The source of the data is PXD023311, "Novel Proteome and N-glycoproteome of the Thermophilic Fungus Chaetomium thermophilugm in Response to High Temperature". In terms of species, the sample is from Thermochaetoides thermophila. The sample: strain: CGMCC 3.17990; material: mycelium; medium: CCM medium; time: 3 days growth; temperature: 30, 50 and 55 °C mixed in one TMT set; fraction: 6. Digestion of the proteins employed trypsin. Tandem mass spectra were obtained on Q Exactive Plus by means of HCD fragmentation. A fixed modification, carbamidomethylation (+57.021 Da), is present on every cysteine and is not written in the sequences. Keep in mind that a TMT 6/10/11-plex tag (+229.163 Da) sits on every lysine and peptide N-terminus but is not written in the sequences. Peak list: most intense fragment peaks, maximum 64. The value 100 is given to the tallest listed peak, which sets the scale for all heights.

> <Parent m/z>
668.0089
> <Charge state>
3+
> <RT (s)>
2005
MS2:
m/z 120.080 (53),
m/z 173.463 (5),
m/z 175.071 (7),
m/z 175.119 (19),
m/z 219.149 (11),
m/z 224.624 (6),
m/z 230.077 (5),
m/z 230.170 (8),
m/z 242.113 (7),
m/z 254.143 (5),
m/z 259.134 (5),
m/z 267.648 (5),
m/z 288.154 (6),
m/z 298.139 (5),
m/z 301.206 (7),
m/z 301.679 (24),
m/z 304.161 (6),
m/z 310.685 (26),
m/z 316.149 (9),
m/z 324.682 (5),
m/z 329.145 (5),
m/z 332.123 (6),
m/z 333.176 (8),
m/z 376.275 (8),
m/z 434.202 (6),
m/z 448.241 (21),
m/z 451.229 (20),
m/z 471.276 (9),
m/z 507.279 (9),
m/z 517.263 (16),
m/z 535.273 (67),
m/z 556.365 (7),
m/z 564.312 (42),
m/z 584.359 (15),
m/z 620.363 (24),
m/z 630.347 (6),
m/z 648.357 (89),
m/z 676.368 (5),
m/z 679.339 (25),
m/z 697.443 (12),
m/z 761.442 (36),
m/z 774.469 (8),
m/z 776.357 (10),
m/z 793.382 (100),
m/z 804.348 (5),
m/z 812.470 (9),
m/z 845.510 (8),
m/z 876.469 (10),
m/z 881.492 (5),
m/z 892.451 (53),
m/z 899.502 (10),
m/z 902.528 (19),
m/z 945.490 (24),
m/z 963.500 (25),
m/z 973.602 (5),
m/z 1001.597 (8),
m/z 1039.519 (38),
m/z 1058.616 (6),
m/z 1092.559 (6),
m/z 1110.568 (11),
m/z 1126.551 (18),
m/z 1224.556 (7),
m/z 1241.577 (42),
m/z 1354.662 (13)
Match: AM(ox)SILN(deam)SFVNDIFER - confident
PTMs: oxidation on M2 and deamidation on N6
Theoretical neutral mass: 2001.0080 Da
Matched intensity: 81%
Cleavages seen: 14 of 14
Peak annotations: imm(F) (120.080), y1 (175.119), int ND (230.077), tag ion (230.170), int LN(deam)S-18 (298.139), b1 (301.206), y2 (304.161), int LN(deam)S (316.149), int VND (329.145), y3-17 (434.202), b2 (448.241), y3 (451.229), b3-64 (471.276), a3 (507.279), b3-18 (517.263), b3 (535.273), y4 (564.312), b4-64 (584.359), a4 (620.363), b4-18 (630.347), b4 (648.357), y5 (679.339), b5-64 (697.443), b5 (761.442), y6-17 (776.357), y6 (793.382), b6-64 (812.470), b6 (876.469), y7 (892.451), b7-64 (899.502), b7-18 (945.490), b7 (963.500), y8 (1039.519), b8-18 (1092.559), b8 (1110.568), y9 (1126.551), y10-17 (1224.556), y10 (1241.577), y11 (1354.662)